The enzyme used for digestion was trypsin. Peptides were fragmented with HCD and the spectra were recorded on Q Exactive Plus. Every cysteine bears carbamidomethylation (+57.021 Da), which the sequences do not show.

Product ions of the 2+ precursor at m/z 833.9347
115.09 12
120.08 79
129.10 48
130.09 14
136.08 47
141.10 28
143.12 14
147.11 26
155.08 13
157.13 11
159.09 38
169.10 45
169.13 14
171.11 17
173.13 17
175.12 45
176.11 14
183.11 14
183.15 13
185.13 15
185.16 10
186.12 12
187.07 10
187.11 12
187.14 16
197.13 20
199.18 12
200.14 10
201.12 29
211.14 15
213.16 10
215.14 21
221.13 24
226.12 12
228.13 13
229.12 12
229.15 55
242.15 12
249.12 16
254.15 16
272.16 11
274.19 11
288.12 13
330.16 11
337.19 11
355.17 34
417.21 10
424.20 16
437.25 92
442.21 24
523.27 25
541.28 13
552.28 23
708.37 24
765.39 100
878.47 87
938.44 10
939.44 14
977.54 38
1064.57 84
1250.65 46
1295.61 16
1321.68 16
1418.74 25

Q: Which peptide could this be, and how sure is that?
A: FTPAWSVIGGVDYVR (confidence 0.99)

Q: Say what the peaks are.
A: 120.08 F immonium, 136.08 Y immonium, 141.10 PA-CO internal, 143.12 IG-CO internal, 159.09 W immonium, 169.10 PA internal, 171.11 IG internal, 175.12 y1, 185.16 VI-CO internal, 187.11 SV internal, 213.16 VI internal, 221.13 a2, 228.13 IGG internal, 249.12 b2, 274.19 y2, 355.17 PAW internal, 417.21 b4, 437.25 y3, 442.21 PAWS internal, 541.28 PAWSV internal, 552.28 y4, 708.37 y6, 765.39 y7, 878.47 y8, 977.54 y9, 1064.57 y10, 1250.65 y11, 1321.68 y12, 1418.74 y13